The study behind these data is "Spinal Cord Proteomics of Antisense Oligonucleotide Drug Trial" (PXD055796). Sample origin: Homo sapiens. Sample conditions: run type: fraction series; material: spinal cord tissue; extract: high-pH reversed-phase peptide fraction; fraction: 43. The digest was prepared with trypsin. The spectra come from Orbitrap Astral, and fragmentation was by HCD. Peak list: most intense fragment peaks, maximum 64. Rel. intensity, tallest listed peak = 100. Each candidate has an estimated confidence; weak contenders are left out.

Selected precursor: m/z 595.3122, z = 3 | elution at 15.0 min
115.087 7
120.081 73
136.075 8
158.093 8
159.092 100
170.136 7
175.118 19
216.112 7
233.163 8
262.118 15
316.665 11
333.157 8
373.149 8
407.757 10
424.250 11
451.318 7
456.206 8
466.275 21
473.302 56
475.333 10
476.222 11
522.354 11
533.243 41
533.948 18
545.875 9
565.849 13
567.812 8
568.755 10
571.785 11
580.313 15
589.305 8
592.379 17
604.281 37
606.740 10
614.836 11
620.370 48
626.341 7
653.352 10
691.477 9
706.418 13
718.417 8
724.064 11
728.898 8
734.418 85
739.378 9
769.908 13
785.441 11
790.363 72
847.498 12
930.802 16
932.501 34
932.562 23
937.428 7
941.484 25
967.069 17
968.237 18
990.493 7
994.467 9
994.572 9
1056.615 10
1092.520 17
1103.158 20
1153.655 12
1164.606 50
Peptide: [+304.2071]-PAFNLFWAGWDR
Assignment confidence: 0.99
Also possible: -
Modified residues: a TMTpro tag on the N-terminus | Chemical formula: C81[13C]7H119N19[15N]2O19 | Intensity explained: 52% | Bonds covered: 9 of 11 | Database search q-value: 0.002 | Protein: Protease 1 (P15636) | Species: Achromobacter lyticus | Neutral mass: 1782.915 Da | Peptide ends: one end was not made by the enzyme
Identified fragments:
115.087 7 ?
120.081 73 immonium F
136.075 8 ?
158.093 8 y1-NH3
159.092 100 immonium W
170.136 7 ?
175.118 19 y1
216.112 7 ?
233.163 8 ?
262.118 15 internal FN
316.665 11 ?
333.157 8 internal AFN
373.149 8 ?
407.757 10 ?
424.250 11 ?
451.318 7 ?
456.206 8 ?
466.275 21 ?
473.302 56 b2
475.333 10 ?
476.222 11 y3
522.354 11 ?
533.243 41 y4
533.948 18 ?
545.875 9 ?
565.849 13 ?
567.812 8 ?
568.755 10 ?
571.785 11 ?
580.313 15 ?
589.305 8 p-H2O 3+
592.379 17 a3
604.281 37 y5
606.740 10 ?
614.836 11 ?
620.370 48 b3
626.341 7 ?
653.352 10 ?
691.477 9 ?
706.418 13 a4
718.417 8 ?
724.064 11 ?
728.898 8 ?
734.418 85 b4
739.378 9 ?
769.908 13 ?
785.441 11 ?
790.363 72 y6
847.498 12 b5
930.802 16 ?
932.501 34 ?
932.562 23 ?
937.428 7 y7
941.484 25 ?
967.069 17 ?
968.237 18 ?
990.493 7 ?
994.467 9 ?
994.572 9 b6
1056.615 10 ?
1092.520 17 ?
1103.158 20 ?
1153.655 12 ?
1164.606 50 ?